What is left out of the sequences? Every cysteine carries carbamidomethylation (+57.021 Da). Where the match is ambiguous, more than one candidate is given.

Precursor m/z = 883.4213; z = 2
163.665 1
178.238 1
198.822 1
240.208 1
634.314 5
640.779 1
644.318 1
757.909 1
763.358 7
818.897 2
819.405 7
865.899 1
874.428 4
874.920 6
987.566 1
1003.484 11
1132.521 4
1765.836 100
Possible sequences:
#1 ERGAVVFEDEPSSTSR (60%)
Fragment ions: 1765.836 prec | 1003.484 b9 | 763.358 y7 | 634.314 y6 | 1132.521 b10 | 818.897 y15++

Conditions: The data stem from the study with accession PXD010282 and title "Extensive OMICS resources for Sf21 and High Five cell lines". Species in the dataset: Spodoptera frugiperda and Trichoplusia ni. Recorded for this sample: strain: High Five; material: cells; extract: tryptic peptides, high pH reversed-phase prefractionated; method: MaxQuant Andromeda peak list, HCD FTMS. The digest was prepared with trypsin. Charge deconvolution was applied to those fragments whose charge was readable.